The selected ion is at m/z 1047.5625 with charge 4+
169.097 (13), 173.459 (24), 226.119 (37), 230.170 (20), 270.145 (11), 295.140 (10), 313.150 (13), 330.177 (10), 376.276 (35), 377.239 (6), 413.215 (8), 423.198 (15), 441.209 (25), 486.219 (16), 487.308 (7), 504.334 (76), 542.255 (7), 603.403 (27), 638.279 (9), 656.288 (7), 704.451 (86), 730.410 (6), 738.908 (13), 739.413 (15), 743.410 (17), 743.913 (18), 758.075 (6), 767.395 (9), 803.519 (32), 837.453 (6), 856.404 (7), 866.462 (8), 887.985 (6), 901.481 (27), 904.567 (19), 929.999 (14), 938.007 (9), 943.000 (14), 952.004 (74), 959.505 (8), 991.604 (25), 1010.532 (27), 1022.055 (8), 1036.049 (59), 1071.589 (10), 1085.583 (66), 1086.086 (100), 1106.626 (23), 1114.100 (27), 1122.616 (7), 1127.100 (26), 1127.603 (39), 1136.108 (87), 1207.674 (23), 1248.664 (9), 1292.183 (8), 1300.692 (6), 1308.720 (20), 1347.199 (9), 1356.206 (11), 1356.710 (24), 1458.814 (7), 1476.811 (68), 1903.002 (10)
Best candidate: [+229.1629]-FFNEVFK[+229.1629]DSTQTPAVTPQSQPATTDSTVTVQK[+229.1629]
Certainty: 99%
Matched intensity: 85%; From protein: Carnitine O-palmitoyltransferase 2, mitochondrial (CPT2, P23786); Location: 383-414; Neutral mass: 4186.221 Da
Peak identities:
169.097 13 internal PA
173.459 24 ?
226.119 37 internal PQ
230.170 20 tag ion
270.145 11 internal TPA
295.140 10 internal PQS-H2O
313.150 13 internal PQS
330.177 10 ?
376.276 35 y1
377.239 6 b1
413.215 8 ?
423.198 15 ?
441.209 25 internal PQSQ
486.219 16 internal PATTD
487.308 7 y2-NH3
504.334 76 y2
542.255 7 ?
603.403 27 y3
638.279 9 ?
656.288 7 ?
704.451 86 y4
730.410 6 ?
738.908 13 y12²⁺
739.413 15 y12²⁺ isotope
743.410 17 b8²⁺
743.913 18 b8²⁺ isotope
758.075 6 ?
767.395 9 b4
803.519 32 y5
837.453 6 b10²⁺
856.404 7 ?
866.462 8 b5
887.985 6 ?
901.481 27 b11²⁺
904.567 19 y6
929.999 14 ?
938.007 9 ?
943.000 14 b12-H2O²⁺
952.004 74 b12²⁺
959.505 8 ?
991.604 25 y7
1010.532 27 ?
1022.055 8 ?
1036.049 59 b14²⁺
1071.589 10 ?
1085.583 66 b15²⁺
1086.086 100 b15²⁺ isotope
1106.626 23 y8
1114.100 27 ?
1122.616 7 ?
1127.100 26 b16-H2O²⁺
1127.603 39 b16-NH3²⁺
1136.108 87 b16²⁺
1207.674 23 y9
1248.664 9 b18²⁺
1292.183 8 b19²⁺
1300.692 6 ?
1308.720 20 y10
1347.199 9 b20-H2O²⁺
1356.206 11 b20²⁺
1356.710 24 b20²⁺ isotope
1458.814 7 y12-H2O
1476.811 68 y12
1903.002 10 b12

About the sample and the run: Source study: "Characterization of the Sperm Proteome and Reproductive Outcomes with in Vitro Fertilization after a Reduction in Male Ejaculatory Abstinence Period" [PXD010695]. Organism of origin: Homo sapiens. Cleavage enzyme: trypsin. Fragmentation: HCD; instrument: Orbitrap Fusion.